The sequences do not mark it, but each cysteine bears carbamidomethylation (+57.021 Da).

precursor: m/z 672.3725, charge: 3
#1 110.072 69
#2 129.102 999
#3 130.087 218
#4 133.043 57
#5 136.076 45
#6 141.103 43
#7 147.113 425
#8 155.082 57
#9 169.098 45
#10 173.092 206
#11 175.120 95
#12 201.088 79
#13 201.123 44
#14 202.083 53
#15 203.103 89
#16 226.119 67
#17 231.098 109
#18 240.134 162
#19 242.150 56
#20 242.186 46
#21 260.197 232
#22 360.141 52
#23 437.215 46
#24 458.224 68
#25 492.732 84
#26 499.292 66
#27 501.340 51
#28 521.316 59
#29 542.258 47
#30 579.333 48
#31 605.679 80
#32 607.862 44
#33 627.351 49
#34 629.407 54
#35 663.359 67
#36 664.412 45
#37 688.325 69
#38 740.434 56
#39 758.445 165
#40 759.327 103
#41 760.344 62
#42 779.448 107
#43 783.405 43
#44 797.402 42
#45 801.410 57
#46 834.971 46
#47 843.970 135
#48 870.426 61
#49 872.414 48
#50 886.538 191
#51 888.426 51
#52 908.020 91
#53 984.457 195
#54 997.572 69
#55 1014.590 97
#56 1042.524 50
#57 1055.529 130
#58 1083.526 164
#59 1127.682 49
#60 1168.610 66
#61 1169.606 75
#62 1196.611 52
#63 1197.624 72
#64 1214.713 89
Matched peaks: {"y1": 147.113, "y2": 260.197, "y4": 501.340, "y5": 629.407, "y6": 758.445, "y7": 886.538, "y8": 1014.590, "y9": 1127.682, "y10": 1214.713, "y10++": 607.862, "y11++": 664.412, "y13++": 779.448, "y14++": 843.970, "y15++": 908.020, "y15+++": 605.679, "b2": 201.088, "b4": 458.224, "b6": 688.325, "b7": 801.410, "b8": 888.426, "y1-H2O": 129.102, "y1-NH3": 130.087, "y2-H2O": 242.186, "y6-H2O": 740.434, "y8-NH3": 997.572, "y8-NH3++": 499.292, "y14-H2O++": 834.971, "b8-H2O": 870.426, "a2": 173.092, "internal-LS": 201.123, "internal-ET-CO": 203.103, "internal-ET": 231.098, "internal-LQ": 242.150, "internal-ETE": 360.141}
Top candidate: AEKETELSLQKEQLQLK, very high
PTMs: none | Elemental formula: C87H151N23O31 | Theoretical neutral mass: 2014.0946 Da | Error: +0.5 ppm | Matched intensity: 66% | Bond coverage: 13 of 16 | Protein match: Tripartite motif-containing protein 29 (TRIM29, Q14134) | Protein positions: 265-281

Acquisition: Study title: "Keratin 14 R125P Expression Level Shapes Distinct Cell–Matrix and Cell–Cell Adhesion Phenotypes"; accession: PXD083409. The sample originates from Homo sapiens. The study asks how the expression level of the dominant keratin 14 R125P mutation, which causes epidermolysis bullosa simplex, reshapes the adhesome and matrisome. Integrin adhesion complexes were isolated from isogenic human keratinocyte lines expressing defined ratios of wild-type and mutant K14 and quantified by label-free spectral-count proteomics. Cells grown 72 h, crosslinked with DTBP, lysed in RIPA, cell bodies washed off, adhesion complexes scraped, acetone-precipitated, in-gel trypsin digested; nanoLC-MS/MS (UltiMate 3000, Q Exactive HF, 60 min gradient), Mascot/Scaffold spectral counting. Experimental condition: material: integrin adhesion complexes from keratinocytes; time: 72 h culture; extract: DTBP-crosslinked integrin adhesion complex isolation, in-gel trypsin digestion. For digestion, trypsin was used. Spectra were acquired on Q Exactive HF.